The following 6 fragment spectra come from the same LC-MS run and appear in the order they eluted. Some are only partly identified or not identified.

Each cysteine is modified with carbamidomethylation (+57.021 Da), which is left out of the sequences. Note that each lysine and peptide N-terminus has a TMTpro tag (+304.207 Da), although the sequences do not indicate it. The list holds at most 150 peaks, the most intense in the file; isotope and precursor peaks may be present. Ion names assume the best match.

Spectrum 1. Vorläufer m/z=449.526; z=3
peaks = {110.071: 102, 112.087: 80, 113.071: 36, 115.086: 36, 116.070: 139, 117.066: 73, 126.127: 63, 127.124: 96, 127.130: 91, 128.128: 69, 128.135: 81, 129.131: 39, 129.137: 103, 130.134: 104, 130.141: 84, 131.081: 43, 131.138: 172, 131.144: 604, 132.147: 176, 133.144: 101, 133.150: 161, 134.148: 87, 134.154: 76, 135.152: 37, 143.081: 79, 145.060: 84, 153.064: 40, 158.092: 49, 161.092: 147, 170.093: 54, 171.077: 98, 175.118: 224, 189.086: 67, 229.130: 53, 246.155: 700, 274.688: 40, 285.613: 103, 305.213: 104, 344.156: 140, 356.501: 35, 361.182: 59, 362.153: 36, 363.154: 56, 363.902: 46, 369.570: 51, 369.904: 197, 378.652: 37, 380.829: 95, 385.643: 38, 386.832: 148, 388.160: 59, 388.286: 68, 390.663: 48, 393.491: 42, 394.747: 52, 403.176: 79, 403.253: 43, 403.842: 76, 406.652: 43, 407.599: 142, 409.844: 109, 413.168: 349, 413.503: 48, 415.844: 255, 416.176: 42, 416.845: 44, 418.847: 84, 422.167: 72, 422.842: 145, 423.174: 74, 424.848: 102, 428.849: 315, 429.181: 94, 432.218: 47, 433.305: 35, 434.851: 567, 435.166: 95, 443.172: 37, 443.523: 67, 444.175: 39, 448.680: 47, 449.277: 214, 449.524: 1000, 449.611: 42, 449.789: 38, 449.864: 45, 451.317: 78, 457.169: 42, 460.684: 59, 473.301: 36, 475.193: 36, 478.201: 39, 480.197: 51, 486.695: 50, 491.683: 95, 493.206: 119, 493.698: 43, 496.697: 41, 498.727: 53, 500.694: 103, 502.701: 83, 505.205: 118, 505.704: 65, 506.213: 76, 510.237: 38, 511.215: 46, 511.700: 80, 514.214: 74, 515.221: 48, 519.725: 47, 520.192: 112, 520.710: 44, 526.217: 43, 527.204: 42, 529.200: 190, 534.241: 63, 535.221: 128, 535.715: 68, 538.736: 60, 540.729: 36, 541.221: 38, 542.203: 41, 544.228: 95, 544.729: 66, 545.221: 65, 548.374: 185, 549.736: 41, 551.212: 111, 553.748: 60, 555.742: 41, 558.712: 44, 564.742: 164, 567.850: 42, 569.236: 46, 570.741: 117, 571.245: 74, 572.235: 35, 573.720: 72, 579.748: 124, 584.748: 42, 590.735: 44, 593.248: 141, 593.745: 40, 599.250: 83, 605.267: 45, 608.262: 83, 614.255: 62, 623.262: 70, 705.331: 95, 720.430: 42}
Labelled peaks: nothing assigned
Plausible peptides: none found
Neutral mass: 1345.556 Da

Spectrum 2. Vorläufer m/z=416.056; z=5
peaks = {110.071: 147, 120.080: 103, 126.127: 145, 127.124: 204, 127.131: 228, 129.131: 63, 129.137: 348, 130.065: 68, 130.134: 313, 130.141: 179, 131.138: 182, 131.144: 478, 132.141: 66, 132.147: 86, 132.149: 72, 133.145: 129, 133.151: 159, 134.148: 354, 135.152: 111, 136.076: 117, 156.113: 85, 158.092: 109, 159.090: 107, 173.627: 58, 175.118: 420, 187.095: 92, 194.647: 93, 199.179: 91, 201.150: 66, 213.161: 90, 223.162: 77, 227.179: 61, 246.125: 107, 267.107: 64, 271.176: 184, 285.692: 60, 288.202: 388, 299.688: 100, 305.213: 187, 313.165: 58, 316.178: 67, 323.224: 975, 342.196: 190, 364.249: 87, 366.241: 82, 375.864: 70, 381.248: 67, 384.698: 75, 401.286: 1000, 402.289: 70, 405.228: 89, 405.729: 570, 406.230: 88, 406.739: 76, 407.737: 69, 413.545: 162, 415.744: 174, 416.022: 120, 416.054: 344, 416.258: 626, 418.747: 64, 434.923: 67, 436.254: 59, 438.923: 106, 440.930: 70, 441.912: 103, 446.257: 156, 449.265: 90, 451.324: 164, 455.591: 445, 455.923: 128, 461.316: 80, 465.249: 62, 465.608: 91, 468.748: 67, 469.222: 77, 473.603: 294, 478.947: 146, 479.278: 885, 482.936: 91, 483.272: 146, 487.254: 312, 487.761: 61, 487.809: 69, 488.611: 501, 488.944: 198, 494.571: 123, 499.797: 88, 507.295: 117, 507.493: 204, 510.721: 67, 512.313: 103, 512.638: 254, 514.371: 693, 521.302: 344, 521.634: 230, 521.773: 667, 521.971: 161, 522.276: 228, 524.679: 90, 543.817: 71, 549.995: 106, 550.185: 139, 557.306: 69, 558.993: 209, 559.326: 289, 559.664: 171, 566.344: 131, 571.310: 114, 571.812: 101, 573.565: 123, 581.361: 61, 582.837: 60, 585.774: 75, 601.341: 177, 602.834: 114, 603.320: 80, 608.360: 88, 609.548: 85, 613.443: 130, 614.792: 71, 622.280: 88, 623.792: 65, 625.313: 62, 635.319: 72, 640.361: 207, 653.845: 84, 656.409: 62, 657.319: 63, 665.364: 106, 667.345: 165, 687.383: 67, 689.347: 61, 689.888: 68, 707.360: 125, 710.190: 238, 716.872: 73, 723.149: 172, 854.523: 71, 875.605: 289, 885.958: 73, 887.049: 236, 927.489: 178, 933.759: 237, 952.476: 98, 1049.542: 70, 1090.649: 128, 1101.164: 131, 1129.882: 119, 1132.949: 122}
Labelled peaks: nothing assigned
Plausible peptides: unidentified
Neutral mass: 2075.244 Da

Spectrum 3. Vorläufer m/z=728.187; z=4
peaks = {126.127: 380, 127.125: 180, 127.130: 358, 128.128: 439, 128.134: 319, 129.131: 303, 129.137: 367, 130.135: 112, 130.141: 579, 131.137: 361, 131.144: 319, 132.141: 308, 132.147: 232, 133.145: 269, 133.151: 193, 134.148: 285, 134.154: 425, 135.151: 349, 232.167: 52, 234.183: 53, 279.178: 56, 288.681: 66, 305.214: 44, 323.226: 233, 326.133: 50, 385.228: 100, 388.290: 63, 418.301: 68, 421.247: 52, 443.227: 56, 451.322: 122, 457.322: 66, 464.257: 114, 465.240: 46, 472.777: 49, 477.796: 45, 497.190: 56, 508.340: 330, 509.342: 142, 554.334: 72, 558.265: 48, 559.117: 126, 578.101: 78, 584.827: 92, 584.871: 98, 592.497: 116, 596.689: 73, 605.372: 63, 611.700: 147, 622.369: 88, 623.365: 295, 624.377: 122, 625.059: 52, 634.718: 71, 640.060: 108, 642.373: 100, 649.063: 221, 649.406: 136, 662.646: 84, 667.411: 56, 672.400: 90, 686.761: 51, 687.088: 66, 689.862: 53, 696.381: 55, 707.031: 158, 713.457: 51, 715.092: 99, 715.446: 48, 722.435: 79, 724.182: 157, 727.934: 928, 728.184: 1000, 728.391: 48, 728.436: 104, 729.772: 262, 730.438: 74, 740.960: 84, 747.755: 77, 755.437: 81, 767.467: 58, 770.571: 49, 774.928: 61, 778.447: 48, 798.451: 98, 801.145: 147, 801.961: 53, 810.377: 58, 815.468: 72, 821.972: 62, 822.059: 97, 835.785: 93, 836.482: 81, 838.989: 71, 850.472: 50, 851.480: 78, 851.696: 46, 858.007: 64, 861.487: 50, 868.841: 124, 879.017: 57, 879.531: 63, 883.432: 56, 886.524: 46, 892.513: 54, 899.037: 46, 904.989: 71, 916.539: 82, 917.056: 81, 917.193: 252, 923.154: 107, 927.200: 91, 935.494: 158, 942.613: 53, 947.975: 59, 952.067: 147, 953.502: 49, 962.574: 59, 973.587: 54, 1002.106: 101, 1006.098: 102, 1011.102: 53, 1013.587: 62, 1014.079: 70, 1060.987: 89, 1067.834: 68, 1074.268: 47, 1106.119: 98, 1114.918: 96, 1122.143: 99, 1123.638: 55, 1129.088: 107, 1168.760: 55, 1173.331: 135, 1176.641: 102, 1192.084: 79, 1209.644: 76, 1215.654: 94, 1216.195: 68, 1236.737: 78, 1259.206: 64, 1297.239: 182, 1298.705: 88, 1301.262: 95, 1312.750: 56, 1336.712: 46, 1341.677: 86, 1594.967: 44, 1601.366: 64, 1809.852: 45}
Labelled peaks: nothing assigned
Plausible peptides: not identified
Neutral mass: 2908.719 Da

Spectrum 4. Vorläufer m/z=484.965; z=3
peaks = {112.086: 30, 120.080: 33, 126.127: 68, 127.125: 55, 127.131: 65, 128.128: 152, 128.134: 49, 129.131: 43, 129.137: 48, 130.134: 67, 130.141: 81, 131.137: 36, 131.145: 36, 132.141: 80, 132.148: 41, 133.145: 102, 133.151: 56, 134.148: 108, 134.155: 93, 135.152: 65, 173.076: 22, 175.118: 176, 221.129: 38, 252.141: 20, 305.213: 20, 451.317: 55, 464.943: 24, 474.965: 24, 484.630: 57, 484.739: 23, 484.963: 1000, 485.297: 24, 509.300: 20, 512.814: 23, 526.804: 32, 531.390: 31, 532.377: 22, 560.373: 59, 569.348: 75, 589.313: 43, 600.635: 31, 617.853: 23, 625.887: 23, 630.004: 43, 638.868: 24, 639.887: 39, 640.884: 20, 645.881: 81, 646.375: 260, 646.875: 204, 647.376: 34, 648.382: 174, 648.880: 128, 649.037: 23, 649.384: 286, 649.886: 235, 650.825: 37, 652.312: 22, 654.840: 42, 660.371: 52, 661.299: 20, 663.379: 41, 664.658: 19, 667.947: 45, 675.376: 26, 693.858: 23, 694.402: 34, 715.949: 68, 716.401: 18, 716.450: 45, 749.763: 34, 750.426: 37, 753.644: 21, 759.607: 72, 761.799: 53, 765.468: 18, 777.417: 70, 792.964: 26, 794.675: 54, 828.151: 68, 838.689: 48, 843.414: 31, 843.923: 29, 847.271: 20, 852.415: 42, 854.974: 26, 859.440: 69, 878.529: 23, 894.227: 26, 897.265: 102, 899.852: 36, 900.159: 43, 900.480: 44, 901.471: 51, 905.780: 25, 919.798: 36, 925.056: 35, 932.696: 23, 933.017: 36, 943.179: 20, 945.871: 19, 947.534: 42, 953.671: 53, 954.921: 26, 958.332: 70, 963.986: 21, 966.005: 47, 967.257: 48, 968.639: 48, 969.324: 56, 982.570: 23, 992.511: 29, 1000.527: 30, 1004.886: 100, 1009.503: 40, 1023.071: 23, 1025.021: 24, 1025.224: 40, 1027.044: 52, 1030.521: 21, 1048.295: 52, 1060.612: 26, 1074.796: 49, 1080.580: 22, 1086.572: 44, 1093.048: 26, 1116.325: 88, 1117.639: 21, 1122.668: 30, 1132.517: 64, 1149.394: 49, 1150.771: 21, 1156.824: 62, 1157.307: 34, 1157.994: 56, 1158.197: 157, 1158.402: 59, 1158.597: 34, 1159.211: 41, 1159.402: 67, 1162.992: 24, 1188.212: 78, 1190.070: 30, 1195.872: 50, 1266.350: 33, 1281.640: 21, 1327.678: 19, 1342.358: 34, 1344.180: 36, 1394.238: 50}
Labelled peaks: nothing assigned
Plausible peptides: not identified
Neutral mass: 1451.873 Da

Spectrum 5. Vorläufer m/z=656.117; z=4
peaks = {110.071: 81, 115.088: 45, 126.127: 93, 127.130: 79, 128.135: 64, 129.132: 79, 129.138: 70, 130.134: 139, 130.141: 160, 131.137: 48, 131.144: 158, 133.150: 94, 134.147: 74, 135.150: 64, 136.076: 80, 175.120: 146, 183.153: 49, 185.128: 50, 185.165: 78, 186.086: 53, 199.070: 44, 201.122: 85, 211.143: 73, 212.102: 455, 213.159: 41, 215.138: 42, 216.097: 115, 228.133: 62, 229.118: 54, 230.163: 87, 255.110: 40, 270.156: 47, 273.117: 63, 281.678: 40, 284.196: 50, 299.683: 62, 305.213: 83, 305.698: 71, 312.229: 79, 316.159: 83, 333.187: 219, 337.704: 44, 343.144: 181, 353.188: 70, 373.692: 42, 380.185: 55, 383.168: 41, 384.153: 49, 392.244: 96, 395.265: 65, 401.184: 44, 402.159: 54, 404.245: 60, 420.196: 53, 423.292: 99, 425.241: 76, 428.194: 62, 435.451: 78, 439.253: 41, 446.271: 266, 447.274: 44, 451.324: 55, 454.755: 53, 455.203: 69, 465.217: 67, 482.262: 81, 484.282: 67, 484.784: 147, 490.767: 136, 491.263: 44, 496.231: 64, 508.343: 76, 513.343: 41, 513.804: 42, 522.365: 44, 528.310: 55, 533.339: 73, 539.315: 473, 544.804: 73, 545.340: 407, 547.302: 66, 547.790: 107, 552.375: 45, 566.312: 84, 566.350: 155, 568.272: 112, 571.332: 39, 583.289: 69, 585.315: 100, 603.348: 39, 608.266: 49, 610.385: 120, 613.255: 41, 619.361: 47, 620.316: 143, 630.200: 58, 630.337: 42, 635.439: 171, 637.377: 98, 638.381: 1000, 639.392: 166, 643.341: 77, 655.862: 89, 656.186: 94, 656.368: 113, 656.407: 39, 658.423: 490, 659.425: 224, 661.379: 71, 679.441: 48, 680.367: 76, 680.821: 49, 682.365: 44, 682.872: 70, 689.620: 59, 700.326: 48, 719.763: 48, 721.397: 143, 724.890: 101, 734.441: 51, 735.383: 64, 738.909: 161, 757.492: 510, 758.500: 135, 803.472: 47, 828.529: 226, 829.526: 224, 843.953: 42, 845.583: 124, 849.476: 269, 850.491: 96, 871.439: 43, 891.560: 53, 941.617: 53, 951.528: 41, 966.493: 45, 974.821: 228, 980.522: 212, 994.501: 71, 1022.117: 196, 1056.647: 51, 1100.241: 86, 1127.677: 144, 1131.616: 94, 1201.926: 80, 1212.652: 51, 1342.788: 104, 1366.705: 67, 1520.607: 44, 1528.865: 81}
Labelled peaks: nothing assigned
Plausible peptides: not identified
Neutral mass: 2620.439 Da

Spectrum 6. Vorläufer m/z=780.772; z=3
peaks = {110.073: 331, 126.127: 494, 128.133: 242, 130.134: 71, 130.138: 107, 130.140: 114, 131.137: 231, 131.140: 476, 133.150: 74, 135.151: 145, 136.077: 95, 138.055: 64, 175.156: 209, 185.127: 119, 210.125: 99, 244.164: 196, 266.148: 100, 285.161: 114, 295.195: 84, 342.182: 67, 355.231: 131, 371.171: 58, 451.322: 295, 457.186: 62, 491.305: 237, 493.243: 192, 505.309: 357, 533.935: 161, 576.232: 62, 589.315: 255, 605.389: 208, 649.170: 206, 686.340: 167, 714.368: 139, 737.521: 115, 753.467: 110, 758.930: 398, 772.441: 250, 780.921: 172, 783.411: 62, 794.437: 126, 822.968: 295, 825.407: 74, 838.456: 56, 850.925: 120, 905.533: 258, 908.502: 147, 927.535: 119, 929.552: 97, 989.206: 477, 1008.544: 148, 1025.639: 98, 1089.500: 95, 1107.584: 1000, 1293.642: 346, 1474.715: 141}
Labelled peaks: nothing assigned
Plausible peptides: not identified
Neutral mass: 2339.294 Da

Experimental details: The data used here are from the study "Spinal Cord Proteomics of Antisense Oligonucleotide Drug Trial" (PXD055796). Species sampled: Homo sapiens. Sample details: run type: fraction series; material: spinal cord tissue; extract: high-pH reversed-phase peptide fraction; fraction: 28. Proteins were proteolysed with trypsin. Measured on Orbitrap Astral (HCD).